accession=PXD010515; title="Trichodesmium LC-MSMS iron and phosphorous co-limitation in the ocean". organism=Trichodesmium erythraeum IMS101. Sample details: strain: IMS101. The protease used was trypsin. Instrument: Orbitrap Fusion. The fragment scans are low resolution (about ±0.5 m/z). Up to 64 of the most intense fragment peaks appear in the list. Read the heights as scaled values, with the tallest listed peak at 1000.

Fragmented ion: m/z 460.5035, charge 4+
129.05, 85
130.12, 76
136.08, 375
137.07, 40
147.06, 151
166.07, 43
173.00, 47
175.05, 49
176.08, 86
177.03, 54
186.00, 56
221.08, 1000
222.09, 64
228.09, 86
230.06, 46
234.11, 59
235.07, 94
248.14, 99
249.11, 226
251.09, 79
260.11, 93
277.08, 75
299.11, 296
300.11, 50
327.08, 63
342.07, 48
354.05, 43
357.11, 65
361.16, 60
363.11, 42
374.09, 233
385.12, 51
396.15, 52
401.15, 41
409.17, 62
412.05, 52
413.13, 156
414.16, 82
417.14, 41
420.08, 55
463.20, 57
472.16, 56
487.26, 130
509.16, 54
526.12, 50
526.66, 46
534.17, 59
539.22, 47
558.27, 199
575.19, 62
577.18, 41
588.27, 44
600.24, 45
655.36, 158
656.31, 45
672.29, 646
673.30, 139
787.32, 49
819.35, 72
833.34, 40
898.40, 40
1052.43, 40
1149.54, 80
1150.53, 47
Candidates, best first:
1) IYYLHPHQGLQQLTK, confident, 99%
Molecular formula: C86H131N23O22 | Calculated monoisotopic mass: 1837.9839 Da | Mass error: +0.5 ppm | Explained intensity: 48% | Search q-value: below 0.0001 | Protein's organism: Trichodesmium erythraeum | Measured neutral mass: 1837.985 Da
Assigned peaks:
129.05: y1-H2O+
136.08: imm Y
147.06: y1+
221.08: b3++
230.06: y2-H2O+
248.14: y2+
249.11: a2+
260.11: b2-NH3+
277.08: b2+
361.16: y3+
575.19: y10++
600.24: y5-NH3+
672.29: b5-H2O+
673.30: b5-H2O+ iso1
1149.54: y10+
1150.53: y10+ iso1